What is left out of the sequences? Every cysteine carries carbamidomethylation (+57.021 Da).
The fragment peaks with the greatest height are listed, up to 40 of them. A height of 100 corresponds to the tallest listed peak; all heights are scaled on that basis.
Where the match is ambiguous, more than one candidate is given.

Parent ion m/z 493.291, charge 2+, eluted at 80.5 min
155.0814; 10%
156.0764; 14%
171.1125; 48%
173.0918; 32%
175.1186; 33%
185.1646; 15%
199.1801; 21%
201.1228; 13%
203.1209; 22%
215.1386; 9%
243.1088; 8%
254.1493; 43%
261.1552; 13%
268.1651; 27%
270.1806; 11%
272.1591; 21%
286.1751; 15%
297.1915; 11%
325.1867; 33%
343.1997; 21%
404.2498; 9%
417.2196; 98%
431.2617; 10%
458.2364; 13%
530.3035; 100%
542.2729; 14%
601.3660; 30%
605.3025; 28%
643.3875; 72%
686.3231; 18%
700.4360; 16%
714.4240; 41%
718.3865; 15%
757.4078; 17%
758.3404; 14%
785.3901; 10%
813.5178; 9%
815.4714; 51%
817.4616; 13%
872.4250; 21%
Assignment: GITALIGNAR
Probability: 0.99
Could also be: none
Modified residues: none
Molecular formula: C42H76N14O13
Theoretical neutral mass: 984.5716 Da
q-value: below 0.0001
Residues the ladder does not order: G1-I2, G7-A9
Peak annotations:
155.0814; 10% "int. TA-H2O"
156.0764; 14% "n/a"
171.1125; 48% "b2"
173.0918; 32% "int. TA"
175.1186; 33% "y1"
185.1646; 15% "n/a"
199.1801; 21% "n/a"
201.1228; 13% "n/a"
203.1209; 22% "n/a"
215.1386; 9% "int. IT"
243.1088; 8% "int. GNA"
254.1493; 43% "b3-H2O"
261.1552; 13% "n/a"
268.1651; 27% "int. ITA-H2O"
270.1806; 11% "n/a"
272.1591; 21% "b3"
286.1751; 15% "int. ITA"
297.1915; 11% "n/a"
325.1867; 33% "b4-H2O"
343.1997; 21% "b4"
404.2498; 9% "n/a"
417.2196; 98% "y4"
431.2617; 10% "n/a"
458.2364; 13% "n/a"
530.3035; 100% "y5"
542.2729; 14% "n/a"
601.3660; 30% "n/a"
605.3025; 28% "n/a"
643.3875; 72% "y6"
686.3231; 18% "n/a"
700.4360; 16% "n/a"
714.4240; 41% "y7"
718.3865; 15% "n/a"
757.4078; 17% "n/a"
758.3404; 14% "n/a"
785.3901; 10% "n/a"
813.5178; 9% "n/a"
815.4714; 51% "y8"
817.4616; 13% "n/a"
872.4250; 21% "n/a"

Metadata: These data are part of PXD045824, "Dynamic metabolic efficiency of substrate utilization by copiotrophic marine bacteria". Species in the dataset: Alteromonas macleodii and Ruegeria pomeroyi DSS-3. The sample: strain: DSS-3; material: cells; medium: acetate. Peptides were generated by digestion with trypsin. Acquisition instrument: Orbitrap Fusion.